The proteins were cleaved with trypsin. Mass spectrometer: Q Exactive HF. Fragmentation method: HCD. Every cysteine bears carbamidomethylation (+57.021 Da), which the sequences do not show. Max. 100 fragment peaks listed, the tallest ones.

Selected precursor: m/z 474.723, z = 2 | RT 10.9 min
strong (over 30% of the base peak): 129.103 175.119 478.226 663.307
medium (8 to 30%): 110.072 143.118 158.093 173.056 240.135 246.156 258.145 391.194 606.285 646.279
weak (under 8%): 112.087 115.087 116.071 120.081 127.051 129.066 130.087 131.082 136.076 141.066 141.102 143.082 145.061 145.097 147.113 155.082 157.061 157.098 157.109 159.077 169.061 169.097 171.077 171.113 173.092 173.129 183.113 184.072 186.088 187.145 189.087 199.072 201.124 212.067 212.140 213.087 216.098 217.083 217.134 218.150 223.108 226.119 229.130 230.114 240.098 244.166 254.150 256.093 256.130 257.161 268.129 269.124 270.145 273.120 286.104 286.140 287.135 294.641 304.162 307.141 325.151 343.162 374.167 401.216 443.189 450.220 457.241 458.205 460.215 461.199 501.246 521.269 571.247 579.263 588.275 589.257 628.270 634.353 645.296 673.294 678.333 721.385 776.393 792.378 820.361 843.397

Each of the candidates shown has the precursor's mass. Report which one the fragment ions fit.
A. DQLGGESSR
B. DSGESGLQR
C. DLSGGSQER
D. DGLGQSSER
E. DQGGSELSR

D
Matched b and y ions stand at 3 for A, 2 for B, 3 for C, 10 for D and 1 for E.

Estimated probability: 0.99
Fragment matches:
imm. R-NH3 112.087
internal GL-CO 143.118
a2 145.061
y1-H2O 157.109
y1-NH3 158.093
internal GL 171.113
b2 173.056
y1 175.119
internal GQ 186.088
internal SE-CO 189.087
internal SE-H2O 199.072
internal QS 216.098
internal SE 217.083
a3 258.145
b3-H2O 268.129
internal GQS 273.120
b3 286.140
y2-NH3 287.135
y5-H2O 2+ 294.641
y2 304.162
b4-H2O 325.151
b4 343.162
y3-NH3 374.167
y3 391.194
y4-H2O 460.215
y4-NH3 461.199
y4 478.226
y5-H2O 588.275
y5-NH3 589.257
y5 606.285
y6-NH3 646.279
y6 663.307
y7 776.393